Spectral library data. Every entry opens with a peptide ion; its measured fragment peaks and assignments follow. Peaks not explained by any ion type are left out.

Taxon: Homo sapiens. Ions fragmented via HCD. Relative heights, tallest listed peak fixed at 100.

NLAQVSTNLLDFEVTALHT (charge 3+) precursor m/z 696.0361
102.056	19	y1-H2O
110.072	48	immonium H
120.081	100	immonium F
173.129	12	int(VT-CO)
183.114	22	int(VT-H2O)
200.104	14	int(AQ)
200.140	67	a2
201.124	20	int(VT)
228.135	63	b2
229.119	19	int(LD)
235.109	23	int(DF-CO)
239.115	38	y2-H2O
251.151	14	int(LH)
257.125	64	y2
263.103	11	int(DF)
277.119	19	int(FE)
299.172	35	b3
352.201	11	y3-H2O
370.210	16	y3
423.237	14	y4-H2O
427.233	18	b4
441.247	21	y4
526.301	25	b5
542.295	34	y5
641.367	32	y6
770.410	21	y7
828.423	15	b8
917.473	13	y8
941.508	19	b9
1032.501	26	y9
Confidence: firm, 99%

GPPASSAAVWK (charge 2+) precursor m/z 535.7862
127.087	65	a2
129.102	10	y1-H2O
131.081	16	int(AS-CO)
147.112	5	y1
155.081	43	b2
159.076	20	int(AS)
252.134	10	b3
333.192	10	y2
458.747	7	y9++
485.234	12	int(PASSAA)
507.276	8	y10++
661.364	6	y6
748.398	16	y7
819.434	14	y8
916.487	100	y9
Confidence: firm, 99%

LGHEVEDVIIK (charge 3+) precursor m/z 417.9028
102.055	49	immonium E
110.072	26	immonium H
129.102	48	y1-H2O
130.086	50	y1-NH3
147.113	100	y1
167.093	11	int(GH-CO)
187.108	12	int(DV-CO)
195.088	47	int(GH)
215.103	17	int(DV)
260.197	77	y2
267.109	11	int(HE)
308.171	22	b3
324.130	26	int(GHE)
328.186	18	int(DVI)
373.280	45	y3
423.199	13	int(GHEV)
437.215	42	b4
472.349	22	y4
508.289	11	a5
536.283	38	b5
569.809	25	y10++
587.376	34	y5
716.421	12	y6
780.350	40	b7
879.421	19	b8
Confidence: firm, 99%

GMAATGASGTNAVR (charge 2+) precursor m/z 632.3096
159.077	7	int(TG)
161.074	19	a2
173.092	8	int(AT)
175.119	32	y1
189.069	50	b2
198.088	17	int(TN-H2O)
216.098	14	int(TN)
260.106	66	b3
287.135	13	int(TNA)
303.149	8	a4
331.143	10	b4
414.181	7	b5-H2O
432.191	8	b5
493.755	12	y11-H2O++
529.270	11	y12-H2O++
617.337	28	y6
623.298	8	parent-H2O++
704.369	52	y7
775.405	30	y8
832.427	100	y9
933.475	72	y10
1004.510	24	y11
1075.540	11	y12
Confidence: firm, 99%